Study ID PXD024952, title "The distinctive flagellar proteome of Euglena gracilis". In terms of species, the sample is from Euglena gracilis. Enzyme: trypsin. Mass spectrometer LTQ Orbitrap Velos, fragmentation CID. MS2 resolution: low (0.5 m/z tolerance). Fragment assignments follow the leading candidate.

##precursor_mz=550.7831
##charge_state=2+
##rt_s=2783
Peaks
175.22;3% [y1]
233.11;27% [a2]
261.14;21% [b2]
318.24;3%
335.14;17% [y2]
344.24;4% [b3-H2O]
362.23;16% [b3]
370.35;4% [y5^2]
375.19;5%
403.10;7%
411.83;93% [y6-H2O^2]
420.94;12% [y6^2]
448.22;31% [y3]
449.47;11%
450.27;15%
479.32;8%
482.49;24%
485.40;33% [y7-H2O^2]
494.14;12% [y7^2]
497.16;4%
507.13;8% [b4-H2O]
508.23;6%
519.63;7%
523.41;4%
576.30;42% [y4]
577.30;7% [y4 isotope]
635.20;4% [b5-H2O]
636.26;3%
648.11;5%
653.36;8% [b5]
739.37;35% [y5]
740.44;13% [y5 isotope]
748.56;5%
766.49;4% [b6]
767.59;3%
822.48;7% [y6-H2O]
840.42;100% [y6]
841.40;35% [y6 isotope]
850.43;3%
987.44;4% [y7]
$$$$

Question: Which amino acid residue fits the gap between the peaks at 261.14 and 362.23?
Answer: For a gap of 101.09, the match is threonine (T), with residue mass 101.05.

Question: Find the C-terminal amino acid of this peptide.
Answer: R, arginine.

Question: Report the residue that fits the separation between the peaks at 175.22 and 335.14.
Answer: Gap 159.92: cysteine (C) with carbamidomethylation, residue mass 160.03.

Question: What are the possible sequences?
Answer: LFTYQLC(cam)R (almost certain)